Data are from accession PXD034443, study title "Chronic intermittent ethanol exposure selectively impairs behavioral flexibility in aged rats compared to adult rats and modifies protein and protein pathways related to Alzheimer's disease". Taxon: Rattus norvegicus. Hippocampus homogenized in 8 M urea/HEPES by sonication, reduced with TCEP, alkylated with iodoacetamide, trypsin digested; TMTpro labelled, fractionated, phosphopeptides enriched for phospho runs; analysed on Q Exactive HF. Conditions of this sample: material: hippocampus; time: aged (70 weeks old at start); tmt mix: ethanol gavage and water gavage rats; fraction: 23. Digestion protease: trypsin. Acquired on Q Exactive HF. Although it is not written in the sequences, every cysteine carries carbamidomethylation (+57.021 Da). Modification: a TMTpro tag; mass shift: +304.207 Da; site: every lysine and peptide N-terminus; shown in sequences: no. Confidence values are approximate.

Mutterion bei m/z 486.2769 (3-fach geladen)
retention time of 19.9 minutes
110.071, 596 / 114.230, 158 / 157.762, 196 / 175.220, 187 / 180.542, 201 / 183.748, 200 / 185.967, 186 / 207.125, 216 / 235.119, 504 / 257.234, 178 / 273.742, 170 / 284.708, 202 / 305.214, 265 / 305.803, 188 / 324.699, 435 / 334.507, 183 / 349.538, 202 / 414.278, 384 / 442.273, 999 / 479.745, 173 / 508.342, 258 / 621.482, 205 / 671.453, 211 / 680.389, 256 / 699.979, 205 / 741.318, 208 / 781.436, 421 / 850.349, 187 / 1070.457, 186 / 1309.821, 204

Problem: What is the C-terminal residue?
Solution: It is lysine (K).

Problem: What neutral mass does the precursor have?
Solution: 1455.809 Da [(m/z − 1.00728) × 3].

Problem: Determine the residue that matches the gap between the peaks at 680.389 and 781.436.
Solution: The observed gap, 101.047, agrees with the residue mass of threonine (T), 101.048.

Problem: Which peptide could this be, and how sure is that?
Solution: HPHTGDGK [very strong, 98%]

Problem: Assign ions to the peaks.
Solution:
imm(H)	110.071
whole tag	305.214
a1	414.278
b1	442.273
y2	508.342
y4	680.389
y5	781.436

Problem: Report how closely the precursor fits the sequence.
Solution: Calculated m/z: 486.2766; error: +0.6 ppm.

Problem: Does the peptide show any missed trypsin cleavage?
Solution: Missed sites: 0.

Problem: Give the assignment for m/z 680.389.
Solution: What appears at m/z 680.389 is y4, namely the last 4 residues (GDGK), charge 1+.